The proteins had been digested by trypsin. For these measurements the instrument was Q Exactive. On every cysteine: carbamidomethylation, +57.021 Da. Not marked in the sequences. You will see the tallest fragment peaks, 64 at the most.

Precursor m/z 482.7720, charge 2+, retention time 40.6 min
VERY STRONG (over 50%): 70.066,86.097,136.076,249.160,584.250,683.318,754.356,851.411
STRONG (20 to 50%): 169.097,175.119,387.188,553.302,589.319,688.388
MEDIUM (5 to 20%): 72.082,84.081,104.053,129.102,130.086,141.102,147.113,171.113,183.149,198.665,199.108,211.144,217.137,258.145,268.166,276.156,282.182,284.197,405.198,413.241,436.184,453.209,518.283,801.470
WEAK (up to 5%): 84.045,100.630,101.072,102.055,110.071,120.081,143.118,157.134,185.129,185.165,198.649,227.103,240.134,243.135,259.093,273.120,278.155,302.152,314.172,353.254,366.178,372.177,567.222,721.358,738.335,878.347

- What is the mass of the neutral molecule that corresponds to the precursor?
  Using (m/z − 1.00728) × 2, the mass is 963.529 Da.

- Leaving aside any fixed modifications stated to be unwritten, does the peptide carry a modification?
  Nope.

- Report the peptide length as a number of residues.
  8 residues long.

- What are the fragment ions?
  - y1, 147.113
- y2, 276.156
- y3, 405.198
- y4, 518.283
- y5, 589.319
- y6, 688.388
- y7, 801.470
- y1-H2O, 129.102
- y1-NH3, 130.086
- y2-H2O, 258.145
- y3-H2O, 387.188
- a2, 249.160
- LVA internal, 284.197
- AIE internal, 314.172
- IEE internal, 372.177
- VAIE internal, 413.241
- imm V, 72.082
- imm E-H2O, 84.045
- imm K-NH3, 84.081
- imm L/I, 86.097
- imm E, 102.055
- imm Y, 136.076

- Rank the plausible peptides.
  YLVAIEEK
Match confidence: 99%